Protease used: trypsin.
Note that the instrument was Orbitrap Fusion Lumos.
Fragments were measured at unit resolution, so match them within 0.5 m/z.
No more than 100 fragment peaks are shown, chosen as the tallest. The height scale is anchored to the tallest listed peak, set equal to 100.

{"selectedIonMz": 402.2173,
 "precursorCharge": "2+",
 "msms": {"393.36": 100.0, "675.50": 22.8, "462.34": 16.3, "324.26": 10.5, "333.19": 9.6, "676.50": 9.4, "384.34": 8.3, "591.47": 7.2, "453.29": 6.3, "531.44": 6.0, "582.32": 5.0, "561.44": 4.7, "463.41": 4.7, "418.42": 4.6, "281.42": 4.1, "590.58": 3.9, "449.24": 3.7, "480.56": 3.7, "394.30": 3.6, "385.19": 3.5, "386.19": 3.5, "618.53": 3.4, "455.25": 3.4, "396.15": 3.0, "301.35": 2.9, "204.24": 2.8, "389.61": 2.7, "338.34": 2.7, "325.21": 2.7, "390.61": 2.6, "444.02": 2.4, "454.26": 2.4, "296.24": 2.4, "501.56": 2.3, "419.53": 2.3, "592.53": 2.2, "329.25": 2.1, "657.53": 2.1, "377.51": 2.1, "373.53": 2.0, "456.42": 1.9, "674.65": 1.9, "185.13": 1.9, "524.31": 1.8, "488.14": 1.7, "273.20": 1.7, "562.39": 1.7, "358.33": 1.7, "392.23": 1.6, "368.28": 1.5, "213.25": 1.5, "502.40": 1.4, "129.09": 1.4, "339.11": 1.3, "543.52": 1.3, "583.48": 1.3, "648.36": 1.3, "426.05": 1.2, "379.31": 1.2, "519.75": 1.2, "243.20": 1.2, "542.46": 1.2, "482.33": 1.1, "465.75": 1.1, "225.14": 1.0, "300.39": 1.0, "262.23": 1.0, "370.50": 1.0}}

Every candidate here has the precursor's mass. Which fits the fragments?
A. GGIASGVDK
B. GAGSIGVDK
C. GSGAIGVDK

B, i.e. GAGSIGVDK. How many b and y ions does each candidate match? 6 for A, 12 for B and 9 for C.

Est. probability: 0.99
Explained peaks: 393.36 is precursor-H2O++ | 418.42 is y4 | 531.44 is y5 | 618.53 is y6 | 675.50 is y7 | 676.50 is y7 iso1